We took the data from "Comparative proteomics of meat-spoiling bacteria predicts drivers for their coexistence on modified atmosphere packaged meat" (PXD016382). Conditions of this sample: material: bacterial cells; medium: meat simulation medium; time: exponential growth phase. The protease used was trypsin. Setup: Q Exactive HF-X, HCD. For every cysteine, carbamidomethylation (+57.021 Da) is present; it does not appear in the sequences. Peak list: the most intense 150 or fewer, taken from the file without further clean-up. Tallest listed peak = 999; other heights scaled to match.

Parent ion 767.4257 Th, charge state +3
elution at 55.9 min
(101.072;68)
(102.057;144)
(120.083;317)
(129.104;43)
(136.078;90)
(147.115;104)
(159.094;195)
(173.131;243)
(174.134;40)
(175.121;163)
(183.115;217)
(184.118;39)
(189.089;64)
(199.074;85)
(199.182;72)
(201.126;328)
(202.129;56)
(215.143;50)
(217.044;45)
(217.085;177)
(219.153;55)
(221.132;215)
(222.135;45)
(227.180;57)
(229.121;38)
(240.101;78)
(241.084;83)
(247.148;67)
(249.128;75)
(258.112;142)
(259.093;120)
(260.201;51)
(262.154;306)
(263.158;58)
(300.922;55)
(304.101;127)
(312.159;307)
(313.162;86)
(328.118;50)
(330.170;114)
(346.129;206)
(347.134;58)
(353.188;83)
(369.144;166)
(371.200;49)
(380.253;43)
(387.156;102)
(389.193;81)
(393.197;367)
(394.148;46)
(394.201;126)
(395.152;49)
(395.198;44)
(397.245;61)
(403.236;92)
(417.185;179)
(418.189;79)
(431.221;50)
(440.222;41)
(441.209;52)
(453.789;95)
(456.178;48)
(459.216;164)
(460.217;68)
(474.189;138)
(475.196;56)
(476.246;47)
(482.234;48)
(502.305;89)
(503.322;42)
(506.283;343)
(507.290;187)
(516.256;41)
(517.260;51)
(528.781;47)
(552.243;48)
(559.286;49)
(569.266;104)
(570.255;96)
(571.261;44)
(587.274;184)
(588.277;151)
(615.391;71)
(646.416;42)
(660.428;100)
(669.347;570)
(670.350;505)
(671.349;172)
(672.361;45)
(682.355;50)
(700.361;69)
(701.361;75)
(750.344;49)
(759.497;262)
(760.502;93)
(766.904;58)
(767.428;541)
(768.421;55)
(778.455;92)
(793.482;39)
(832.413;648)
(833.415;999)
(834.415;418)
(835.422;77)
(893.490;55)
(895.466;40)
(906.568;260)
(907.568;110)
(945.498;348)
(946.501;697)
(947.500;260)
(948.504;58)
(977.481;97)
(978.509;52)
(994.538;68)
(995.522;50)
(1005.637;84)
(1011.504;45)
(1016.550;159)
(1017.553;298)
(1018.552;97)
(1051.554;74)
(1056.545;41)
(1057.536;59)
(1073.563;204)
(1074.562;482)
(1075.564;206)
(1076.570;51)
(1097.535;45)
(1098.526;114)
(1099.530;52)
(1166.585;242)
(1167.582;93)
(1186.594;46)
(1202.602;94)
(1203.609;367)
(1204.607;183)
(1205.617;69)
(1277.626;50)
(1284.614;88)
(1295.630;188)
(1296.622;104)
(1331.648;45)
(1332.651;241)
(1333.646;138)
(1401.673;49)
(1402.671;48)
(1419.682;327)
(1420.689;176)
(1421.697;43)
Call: IPRPPVVFVEN(+0.98)GTDYLVVER, 99%
Modified residues: deamidation on N11
Intensity explained: 17%
Backbone bonds with an ion: 13 of 19
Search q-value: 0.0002
Taxon: Carnobacterium maltaromaticum
Measured neutral mass: 2299.255 Da
Peak assignments: precursor^3 (767.428) | imm(F) (120.083) | b7 (759.497) | b8 (906.568) | y10 (1166.585) | y11 (1295.630) | y1 (175.121) | imm(E) (102.057) | b8 iso1 (907.568) | b6 (660.428) | b8^2 (453.789) | b7 iso1 (760.502) | y10 iso1 (1167.582) | y6 (778.455) | y3 (403.236) | imm(Y) (136.078) | y4 (502.305) | b9 (1005.637) | y9 (1051.554) | y5 (615.391) | y8 (994.538) | y7 (893.490) | y11-H2O (1277.626) | b7^2 (380.253) | b9^2 (503.322)